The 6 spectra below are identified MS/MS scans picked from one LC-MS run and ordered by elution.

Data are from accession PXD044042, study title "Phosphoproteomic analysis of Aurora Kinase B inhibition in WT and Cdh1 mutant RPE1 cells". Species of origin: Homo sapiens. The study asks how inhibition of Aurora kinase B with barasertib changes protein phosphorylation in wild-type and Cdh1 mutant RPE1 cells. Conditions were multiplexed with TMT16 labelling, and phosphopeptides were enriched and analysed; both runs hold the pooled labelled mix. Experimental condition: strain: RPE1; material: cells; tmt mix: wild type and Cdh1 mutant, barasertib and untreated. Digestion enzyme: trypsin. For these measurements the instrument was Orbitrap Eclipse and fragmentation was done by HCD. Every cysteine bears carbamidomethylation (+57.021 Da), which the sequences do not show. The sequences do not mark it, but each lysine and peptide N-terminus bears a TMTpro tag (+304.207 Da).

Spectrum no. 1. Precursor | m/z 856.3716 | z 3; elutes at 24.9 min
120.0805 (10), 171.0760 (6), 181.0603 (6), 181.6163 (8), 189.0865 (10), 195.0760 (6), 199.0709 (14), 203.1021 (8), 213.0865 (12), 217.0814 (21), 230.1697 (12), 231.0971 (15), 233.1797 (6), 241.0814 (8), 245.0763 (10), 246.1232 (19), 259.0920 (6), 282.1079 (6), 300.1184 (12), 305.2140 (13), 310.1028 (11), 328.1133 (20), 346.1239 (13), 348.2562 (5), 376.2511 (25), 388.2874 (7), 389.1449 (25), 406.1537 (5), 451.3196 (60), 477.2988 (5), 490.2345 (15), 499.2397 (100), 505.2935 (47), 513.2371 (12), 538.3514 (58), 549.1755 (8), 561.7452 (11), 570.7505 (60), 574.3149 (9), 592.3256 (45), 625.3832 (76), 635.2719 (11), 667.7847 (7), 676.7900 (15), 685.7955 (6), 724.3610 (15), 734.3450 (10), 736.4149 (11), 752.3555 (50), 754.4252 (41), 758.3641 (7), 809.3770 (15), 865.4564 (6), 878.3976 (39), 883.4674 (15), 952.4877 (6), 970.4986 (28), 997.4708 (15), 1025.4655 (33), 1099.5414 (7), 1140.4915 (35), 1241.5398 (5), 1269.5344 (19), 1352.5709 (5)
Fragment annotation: 120.0805 Imm-F, 189.0865 internal ES-CO, 199.0709 internal ES-H2O, 203.1021 internal ET-CO, 213.0865 internal ET-H2O, 217.0814 internal ES, 231.0971 internal ET, 241.0814 internal EE-H2O, 245.0763 internal DE, 259.0920 internal EE, 305.2140 cleaved tag, 328.1133 internal DET-H2O, 346.1239 internal DET, 348.2562 a1, 376.2511 b1, 451.3196 y1, 477.2988 a2, 505.2935 b2, 538.3514 y2, 574.3149 b3-H2O, 592.3256 b3, 625.3832 y3, 724.3610 a4, 734.3450 b4-H2O, 736.4149 y4-H2O, 752.3555 b4, 754.4252 y4, 809.3770 b5, 865.4564 y5-H2O, 878.3976 b6-H3PO4, 883.4674 y5, 952.4877 y6-H2O, 970.4986 y6, 1025.4655 b7-H3PO4, 1099.5414 y7, 1140.4915 b8-H3PO4, 1269.5344 b9-H3PO4
Candidate: AESCGS[+79.9663]FDETESEESSK - 0.99

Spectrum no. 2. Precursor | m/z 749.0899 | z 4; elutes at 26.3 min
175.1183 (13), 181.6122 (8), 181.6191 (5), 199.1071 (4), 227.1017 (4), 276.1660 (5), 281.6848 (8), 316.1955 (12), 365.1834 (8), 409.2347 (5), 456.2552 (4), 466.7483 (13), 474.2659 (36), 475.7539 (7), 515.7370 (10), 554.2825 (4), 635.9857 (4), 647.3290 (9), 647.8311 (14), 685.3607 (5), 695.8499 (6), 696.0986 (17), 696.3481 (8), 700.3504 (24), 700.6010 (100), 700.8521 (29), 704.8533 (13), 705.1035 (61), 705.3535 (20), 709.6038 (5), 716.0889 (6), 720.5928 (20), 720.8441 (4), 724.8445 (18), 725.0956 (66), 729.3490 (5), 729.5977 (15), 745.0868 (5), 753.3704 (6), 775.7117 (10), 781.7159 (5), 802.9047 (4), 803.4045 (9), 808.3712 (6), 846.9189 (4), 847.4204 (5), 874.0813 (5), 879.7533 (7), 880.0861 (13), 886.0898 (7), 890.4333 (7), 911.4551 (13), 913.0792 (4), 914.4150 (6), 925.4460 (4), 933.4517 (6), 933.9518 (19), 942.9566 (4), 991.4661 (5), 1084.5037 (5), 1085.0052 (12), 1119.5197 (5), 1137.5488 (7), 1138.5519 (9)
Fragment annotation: 175.1183 y1, 276.1660 y2, 281.6848 b2++, 316.1955 b3-H3PO4++, 365.1834 b3++, 409.2347 b4-H3PO4++, 456.2552 y4-H2O, 466.7483 b5-H3PO4++, 474.2659 y4, 515.7370 b5++, 647.3290 y12-H3PO4++, 647.8311 y12-H3PO4++ isotope, 685.3607 y7-H3PO4, 802.9047 y15-H3PO4++, 911.4551 y9-H3PO4, 933.4517 y18-H3PO4++, 1137.5488 y11-H3PO4, 1138.5519 y11-H3PO4 isotope
Candidate: TRS[+79.9663]WDSSSPVDRPEPEAAS[+79.9663]PTTR - 0.90; or T[+79.9663]RSWDSSSPVDRPEPEAAS[+79.9663]PTTR - 0.10
The peaks do not settle the modification site.

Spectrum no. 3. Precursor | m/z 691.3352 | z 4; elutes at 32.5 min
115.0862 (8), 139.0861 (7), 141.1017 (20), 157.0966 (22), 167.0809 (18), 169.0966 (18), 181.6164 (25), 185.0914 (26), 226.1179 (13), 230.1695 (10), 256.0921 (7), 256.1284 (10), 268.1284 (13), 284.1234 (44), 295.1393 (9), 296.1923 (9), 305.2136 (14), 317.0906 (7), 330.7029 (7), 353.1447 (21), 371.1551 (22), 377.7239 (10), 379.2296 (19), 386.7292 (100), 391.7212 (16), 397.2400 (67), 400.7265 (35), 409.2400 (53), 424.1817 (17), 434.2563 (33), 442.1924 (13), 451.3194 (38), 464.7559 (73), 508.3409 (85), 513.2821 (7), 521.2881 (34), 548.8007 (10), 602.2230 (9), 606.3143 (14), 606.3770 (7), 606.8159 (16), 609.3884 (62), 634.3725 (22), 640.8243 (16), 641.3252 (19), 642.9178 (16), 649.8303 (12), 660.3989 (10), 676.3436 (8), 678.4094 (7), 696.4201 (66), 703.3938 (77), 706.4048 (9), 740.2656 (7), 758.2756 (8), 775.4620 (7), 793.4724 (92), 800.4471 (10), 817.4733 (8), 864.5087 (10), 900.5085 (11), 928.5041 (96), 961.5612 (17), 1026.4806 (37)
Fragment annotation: 141.1017 internal PA-CO, 157.0966 internal SP-CO, 167.0809 internal SP-H2O, 169.0966 internal PA, 185.0914 internal SP, 226.1179 internal PQ, 256.1284 internal SPA, 284.1234 internal PAD, 296.1923 y3-H2O++, 305.2136 cleaved tag, 371.1551 internal PADS, 397.2400 y5++, 434.2563 b1, 442.1924 internal PADSA, 451.3194 y1, 508.3409 y2, 521.2881 b2, 602.2230 internal PADSAC, 606.3770 a3, 609.3884 y3, 634.3725 b3, 678.4094 y4-H2O, 696.4201 y4, 703.3938 b4-H3PO4, 775.4620 y5-H2O, 793.4724 y5, 800.4471 b5-H3PO4, 864.5087 y6, 928.5041 b6-H3PO4, 961.5612 y7, 1026.4806 b6
Candidate: ESIS[+79.9663]PQPADSACSSPAPSTGK - 0.99

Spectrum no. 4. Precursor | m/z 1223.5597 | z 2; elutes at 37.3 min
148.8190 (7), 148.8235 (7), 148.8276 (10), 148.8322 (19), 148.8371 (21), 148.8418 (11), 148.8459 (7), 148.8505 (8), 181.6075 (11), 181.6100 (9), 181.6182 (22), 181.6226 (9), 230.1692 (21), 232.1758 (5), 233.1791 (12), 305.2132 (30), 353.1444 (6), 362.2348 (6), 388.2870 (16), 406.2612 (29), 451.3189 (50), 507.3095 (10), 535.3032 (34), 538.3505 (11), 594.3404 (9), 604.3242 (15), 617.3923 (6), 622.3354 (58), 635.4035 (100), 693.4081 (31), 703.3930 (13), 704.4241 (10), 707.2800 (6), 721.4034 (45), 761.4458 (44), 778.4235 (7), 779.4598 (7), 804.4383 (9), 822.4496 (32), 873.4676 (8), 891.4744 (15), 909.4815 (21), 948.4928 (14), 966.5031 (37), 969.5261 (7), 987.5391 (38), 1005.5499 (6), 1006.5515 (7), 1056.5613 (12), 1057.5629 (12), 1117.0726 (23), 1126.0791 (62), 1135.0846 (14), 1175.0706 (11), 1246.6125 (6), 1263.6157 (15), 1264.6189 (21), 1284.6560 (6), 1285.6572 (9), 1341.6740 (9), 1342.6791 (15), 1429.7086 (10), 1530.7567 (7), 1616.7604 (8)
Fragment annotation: 305.2132 cleaved tag, 406.2612 b1, 451.3189 y1, 507.3095 a2, 535.3032 b2, 538.3505 y2, 594.3404 a3, 604.3242 b3-H2O, 617.3923 y3-H2O, 622.3354 b3, 635.4035 y3, 693.4081 a4, 703.3930 b4-H2O, 704.4241 y4-H3PO4, 721.4034 b4, 761.4458 y5-H3PO4, 804.4383 b5-H2O, 822.4496 b5, 891.4744 b6-H2O, 909.4815 b6, 948.4928 b7-H2O, 966.5031 b7, 987.5391 y7-H3PO4, 1263.6157 b10-H3PO4, 1264.6189 b10-H3PO4 isotope
Candidate: TESVTSGPMS[+79.9663]PEGS[+79.9663]PSK - 0.99

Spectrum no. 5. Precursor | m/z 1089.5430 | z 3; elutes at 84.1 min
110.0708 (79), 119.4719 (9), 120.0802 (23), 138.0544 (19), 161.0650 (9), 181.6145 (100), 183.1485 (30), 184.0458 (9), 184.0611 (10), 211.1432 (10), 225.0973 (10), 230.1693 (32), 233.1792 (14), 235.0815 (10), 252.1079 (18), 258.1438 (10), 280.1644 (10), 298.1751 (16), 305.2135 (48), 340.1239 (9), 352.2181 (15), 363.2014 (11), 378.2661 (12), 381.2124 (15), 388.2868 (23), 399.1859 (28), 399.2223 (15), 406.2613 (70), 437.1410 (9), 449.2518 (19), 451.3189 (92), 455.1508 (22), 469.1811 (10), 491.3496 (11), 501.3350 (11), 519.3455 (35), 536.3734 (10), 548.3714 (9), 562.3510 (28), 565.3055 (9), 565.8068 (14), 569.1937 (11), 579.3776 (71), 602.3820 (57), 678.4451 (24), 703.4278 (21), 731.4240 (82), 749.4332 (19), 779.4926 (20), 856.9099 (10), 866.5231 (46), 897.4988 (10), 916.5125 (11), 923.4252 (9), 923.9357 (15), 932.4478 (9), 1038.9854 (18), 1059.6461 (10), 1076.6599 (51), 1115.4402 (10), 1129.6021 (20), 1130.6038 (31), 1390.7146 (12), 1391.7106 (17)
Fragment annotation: 110.0708 Imm-H, 120.0802 Imm-F, 183.1485 internal PI-CO, 211.1432 internal PI, 225.0973 internal HS, 252.1079 internal NH, 280.1644 internal PIS-H2O, 298.1751 internal PIS, 305.2135 cleaved tag, 340.1239 internal HSD, 378.2661 a1, 399.2223 internal TPIS, 406.2613 b1, 451.3189 y1, 455.1508 internal HSDD, 491.3496 a2, 501.3350 b2-H2O, 519.3455 b2, 562.3510 y2-NH3, 579.3776 y2, 602.3820 b3-H2O, 678.4451 y3, 731.4240 b4-H2O, 749.4332 b4, 779.4926 y4, 866.5231 y5, 1076.6599 y7, 1129.6021 b8-H3PO4, 1390.7146 b10-H3PO4, 1391.7106 b10-H3PO4 isotope
Candidate: TLTEPS[+79.9663]VDFNHSDDFTPISTVQK - 0.90; or TLT[+79.9663]EPSVDFNHSDDFTPISTVQK - 0.10
The peaks do not settle the modification site.

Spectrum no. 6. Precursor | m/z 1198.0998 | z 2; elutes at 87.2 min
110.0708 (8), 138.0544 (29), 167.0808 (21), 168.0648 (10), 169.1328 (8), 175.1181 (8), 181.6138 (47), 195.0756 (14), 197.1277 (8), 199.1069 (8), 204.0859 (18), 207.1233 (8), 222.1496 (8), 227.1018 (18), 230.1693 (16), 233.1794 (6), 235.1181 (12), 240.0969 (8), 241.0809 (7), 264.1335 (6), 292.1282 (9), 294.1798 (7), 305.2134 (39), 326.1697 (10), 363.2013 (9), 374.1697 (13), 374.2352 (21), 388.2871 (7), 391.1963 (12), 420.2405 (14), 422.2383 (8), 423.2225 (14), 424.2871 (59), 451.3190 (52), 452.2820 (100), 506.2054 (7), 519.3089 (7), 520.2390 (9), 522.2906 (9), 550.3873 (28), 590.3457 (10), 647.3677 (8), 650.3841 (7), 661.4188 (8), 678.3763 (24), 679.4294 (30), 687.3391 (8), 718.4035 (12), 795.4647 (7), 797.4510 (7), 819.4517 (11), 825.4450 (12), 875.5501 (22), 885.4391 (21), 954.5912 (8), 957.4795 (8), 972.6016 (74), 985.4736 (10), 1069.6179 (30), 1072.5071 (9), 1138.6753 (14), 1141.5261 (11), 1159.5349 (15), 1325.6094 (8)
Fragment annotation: 169.1328 internal PV-CO, 197.1277 internal PV, 199.1069 internal PE-CO, 227.1018 internal PE, 294.1798 internal PPV, 305.2134 cleaved tag, 326.1697 internal PVE, 374.1697 internal PEF, 423.2225 internal PPVE, 424.2871 a1, 451.3190 y1, 452.2820 b1, 522.2906 internal PPVEV, 550.3873 y2, 650.3841 a3, 661.4188 y3-H2O, 678.3763 b3, 679.4294 y3, 797.4510 a4, 825.4450 b4, 875.5501 y5, 954.5912 y6-H2O, 957.4795 a5, 972.6016 y6, 985.4736 b5, 1072.5071 b6, 1138.6753 y8-H3PO4, 1141.5261 b7-H2O, 1159.5349 b7, 1325.6094 b9-H3PO4
Candidate: FPEFCSSPS[+79.9663]PPVEVK - 0.99